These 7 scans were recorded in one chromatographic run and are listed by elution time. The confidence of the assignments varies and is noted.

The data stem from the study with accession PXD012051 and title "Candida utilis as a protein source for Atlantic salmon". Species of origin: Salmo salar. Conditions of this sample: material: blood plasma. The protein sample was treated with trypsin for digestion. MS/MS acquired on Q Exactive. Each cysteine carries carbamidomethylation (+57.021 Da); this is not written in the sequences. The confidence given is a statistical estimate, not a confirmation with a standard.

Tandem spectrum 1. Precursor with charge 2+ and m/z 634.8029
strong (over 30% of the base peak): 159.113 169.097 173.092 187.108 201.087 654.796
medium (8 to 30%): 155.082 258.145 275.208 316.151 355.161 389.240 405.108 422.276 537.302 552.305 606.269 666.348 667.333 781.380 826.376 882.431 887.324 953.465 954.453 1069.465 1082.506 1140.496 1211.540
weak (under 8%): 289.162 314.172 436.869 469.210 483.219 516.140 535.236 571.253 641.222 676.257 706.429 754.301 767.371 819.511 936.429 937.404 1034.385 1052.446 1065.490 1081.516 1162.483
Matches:
1. SVEATNN[Deamidated]YLEK (confidence 60%)
2. SVEATN[Deamidated]NYLEK (confidence 40%)
Labelled peaks (first sequence): 159.113 -> a2 | 169.097 -> b2-H2O | 187.108 -> b2 | 258.145 -> y2-H2O | 316.151 -> b3 | 389.240 -> y3 | 552.305 -> y4 | 667.333 -> y5 | 781.380 -> y6 | 882.431 -> y7 | 936.429 -> y8-NH3 | 953.465 -> y8 | 1065.490 -> y9-NH3 | 1082.506 -> y9

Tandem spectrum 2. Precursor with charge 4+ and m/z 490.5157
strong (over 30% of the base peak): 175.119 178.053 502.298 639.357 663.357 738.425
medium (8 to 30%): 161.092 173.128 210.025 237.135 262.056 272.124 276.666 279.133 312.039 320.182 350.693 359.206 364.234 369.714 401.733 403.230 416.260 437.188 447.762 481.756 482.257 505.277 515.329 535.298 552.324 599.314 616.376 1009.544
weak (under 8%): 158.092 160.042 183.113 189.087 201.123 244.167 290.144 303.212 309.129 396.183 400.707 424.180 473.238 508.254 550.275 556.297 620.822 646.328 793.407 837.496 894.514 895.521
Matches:
1. IIHGNQVSTN[Deamidated]GVVHVIDR (confidence 90%)
Calculated monoisotopic mass: 1958.0334 Da; Error: +0.2 ppm; Cleavages seen: 13 of 17; Stretches of unproven order: I1-H3, G4-N5, S8-T9
Labelled peaks: 158.092 -> y1-NH3 | 161.092 -> int(ST-CO) | 175.119 -> y1 | 189.087 -> int(ST) | 237.135 -> int(VH) | 272.124 -> int(N[Deamidated]GV) | 290.144 -> y2 | 309.129 -> int(HGN) | 320.182 -> y5 2+ | 364.234 -> b3 | 369.714 -> y6 2+ | 403.230 -> y3 | 437.188 -> int(HGNQ) | 447.762 -> y8 2+ | 502.298 -> y4 | 505.277 -> y9 2+ | 535.298 -> b5 | 599.314 -> y11 2+ | 639.357 -> y5 | 646.328 -> b6-NH3 | 663.357 -> b6 | 738.425 -> y6 | 837.496 -> y7 | 894.514 -> y8 | 1009.544 -> y9

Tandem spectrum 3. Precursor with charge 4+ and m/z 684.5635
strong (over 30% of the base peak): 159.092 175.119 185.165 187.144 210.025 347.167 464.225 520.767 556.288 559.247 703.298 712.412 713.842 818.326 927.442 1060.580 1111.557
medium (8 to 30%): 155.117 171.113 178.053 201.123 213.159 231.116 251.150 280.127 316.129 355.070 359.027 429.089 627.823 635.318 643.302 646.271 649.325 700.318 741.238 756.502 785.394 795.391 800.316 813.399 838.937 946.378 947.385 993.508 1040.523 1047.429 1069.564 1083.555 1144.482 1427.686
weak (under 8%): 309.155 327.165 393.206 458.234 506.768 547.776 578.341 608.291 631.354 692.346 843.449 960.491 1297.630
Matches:
1. SHRFDGLNLAWEYPTQN[Deamidated]GSPDGDR via the M+2 peak (confidence 90%)
Calculated monoisotopic mass: 2732.2215 Da; Cleavages seen: 17 of 23; Stretches of unproven order: S1-D5, P20-D21, G22-D23
Labelled peaks: 159.092 -> W immonium | 171.113 -> int(GL) | 175.119 -> y1 | 280.127 -> y5 2+ | 309.155 -> int(PTQ-H2O) | 316.129 -> int(WE) | 327.165 -> int(PTQ) | 347.167 -> y3 | 464.225 -> b8 2+ | 520.767 -> b9 2+ | 547.776 -> b10-NH3 2+ | 556.288 -> b10 2+ | 559.247 -> y5 | 643.302 -> b5 | 646.271 -> y6 | 649.325 -> b11 2+ | 700.318 -> b6 | 703.298 -> y7 | 713.842 -> b12 2+ | 795.391 -> b13 2+ | 800.316 -> y8-H2O | 813.399 -> b7 | 818.326 -> y8 | 927.442 -> b8 | 946.378 -> y9 | 947.385 -> y9 isotope | 1040.523 -> b9 | 1047.429 -> y10 | 1111.557 -> b10 | 1144.482 -> y11 | 1297.630 -> b11

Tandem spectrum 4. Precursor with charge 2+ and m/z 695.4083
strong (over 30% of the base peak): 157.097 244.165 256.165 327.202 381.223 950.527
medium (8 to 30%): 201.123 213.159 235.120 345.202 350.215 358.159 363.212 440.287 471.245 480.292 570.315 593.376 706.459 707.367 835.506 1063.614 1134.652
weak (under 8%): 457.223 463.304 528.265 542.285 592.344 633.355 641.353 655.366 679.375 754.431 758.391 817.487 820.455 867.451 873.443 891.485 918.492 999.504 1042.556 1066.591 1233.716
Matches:
1. [Carbamyl]-IVAIDEIIVHPK (confidence 90%)
Calculated monoisotopic mass: 1388.8028 Da; Error: -0.5 ppm; Cleavages seen: 10 of 11; Stretches of unproven order: P11-K12
Labelled peaks: 157.097 -> b1 | 213.159 -> int(IV) | 235.120 -> int(HP) | 244.165 -> y2 | 256.165 -> b2 | 327.202 -> b3 | 350.215 -> int(IVH) | 358.159 -> int(IDE) | 363.212 -> y3-H2O | 381.223 -> y3 | 440.287 -> b4 | 463.304 -> int(IIVH) | 471.245 -> int(IDEI) | 480.292 -> y4 | 593.376 -> y5 | 706.459 -> y6 | 817.487 -> y7-H2O | 835.506 -> y7 | 950.527 -> y8 | 1063.614 -> y9 | 1134.652 -> y10 | 1233.716 -> y11

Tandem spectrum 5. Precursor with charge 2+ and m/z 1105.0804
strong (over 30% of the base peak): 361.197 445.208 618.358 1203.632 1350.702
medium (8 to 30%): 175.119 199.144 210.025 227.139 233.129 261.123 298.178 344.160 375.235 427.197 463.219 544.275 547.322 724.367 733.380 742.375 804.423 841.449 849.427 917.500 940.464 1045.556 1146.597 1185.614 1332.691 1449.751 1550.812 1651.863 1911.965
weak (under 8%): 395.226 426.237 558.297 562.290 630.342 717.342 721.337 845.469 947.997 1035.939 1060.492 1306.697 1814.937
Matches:
1. [Delta:H(2)C(2)]-SLAPYTTVFGTQLADATATVR (confidence 75%)
Labelled peaks: 175.119 -> y1 | 199.144 -> a2 | 227.139 -> b2 | 233.129 -> int(PY-CO) | 261.123 -> int(PY) | 298.178 -> b3 | 375.235 -> y3 | 395.226 -> b4 | 463.219 -> int(PYTT) | 547.322 -> y5 | 558.297 -> b5 | 562.290 -> int(PYTTV) | 618.358 -> y6 | 733.380 -> y7 | 742.375 -> b7-H2O | 804.423 -> y8 | 841.449 -> b8-H2O | 917.500 -> y9 | 947.997 -> y18-NH3 2+ | 1045.556 -> y10 | 1146.597 -> y11 | 1185.614 -> y12-H2O | 1203.632 -> y12 | 1332.691 -> y13-H2O | 1350.702 -> y13 | 1449.751 -> y14 | 1550.812 -> y15 | 1651.863 -> y16 | 1814.937 -> y17 | 1911.965 -> y18

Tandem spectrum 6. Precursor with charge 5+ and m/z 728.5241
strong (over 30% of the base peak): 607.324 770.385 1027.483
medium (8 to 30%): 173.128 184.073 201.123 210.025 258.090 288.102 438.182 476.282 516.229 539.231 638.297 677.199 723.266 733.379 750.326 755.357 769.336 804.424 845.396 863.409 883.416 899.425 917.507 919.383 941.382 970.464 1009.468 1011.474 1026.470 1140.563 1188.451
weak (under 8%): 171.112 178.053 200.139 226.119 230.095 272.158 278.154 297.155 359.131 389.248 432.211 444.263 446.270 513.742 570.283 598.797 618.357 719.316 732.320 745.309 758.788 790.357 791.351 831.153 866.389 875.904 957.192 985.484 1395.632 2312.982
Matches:
1. MPQASFQEMGGMVDKIVATVAPCCSGDMVTCMK via the M+2 peak (confidence 90%)
Calculated monoisotopic mass: 3635.5753 Da; Cleavages seen: 13 of 32; Stretches of unproven order: M1-Q7, M9-I16, V17-T19, P22-C23, C24-S25, G26-D27, M32-K33
Labelled peaks: 272.158 -> int(VAT) | 278.154 -> y2 | 297.155 -> int(PQA) | 438.182 -> y3 | 539.231 -> y4 | 638.297 -> y5 | 677.199 -> int(PCCSGD) | 723.266 -> y12 2+ | 758.788 -> y13 2+ | 769.336 -> y6 | 790.357 -> b7 | 875.904 -> b16 2+ | 919.383 -> b8 | 941.382 -> y8 | 1011.474 -> b19 2+ | 1188.451 -> y10

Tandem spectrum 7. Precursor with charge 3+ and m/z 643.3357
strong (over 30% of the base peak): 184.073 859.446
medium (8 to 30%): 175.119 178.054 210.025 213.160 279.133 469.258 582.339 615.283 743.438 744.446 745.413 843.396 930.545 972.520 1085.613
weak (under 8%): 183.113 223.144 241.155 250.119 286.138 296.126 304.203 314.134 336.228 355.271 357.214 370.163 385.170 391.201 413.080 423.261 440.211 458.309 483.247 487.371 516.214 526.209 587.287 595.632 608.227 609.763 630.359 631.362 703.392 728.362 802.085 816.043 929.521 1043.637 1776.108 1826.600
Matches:
1. LDPDTAMVLINYIFFR (confidence 90%)
Calculated monoisotopic mass: 1926.9914 Da; Error: -3.2 ppm; Cleavages seen: 7 of 15; Peptide ends: one end was not made by the enzyme; Stretches of unproven order: L1-V8
Labelled peaks: 175.119 -> y1 | 296.126 -> int(PDT-H2O) | 314.134 -> int(PDT) | 385.170 -> int(PDTA) | 391.201 -> int(INY) | 469.258 -> y3 | 516.214 -> int(PDTAM) | 582.339 -> y4 | 615.283 -> int(PDTAMV) | 745.413 -> y5 | 843.396 -> b8 | 859.446 -> y6 | 972.520 -> y7 | 1085.613 -> y8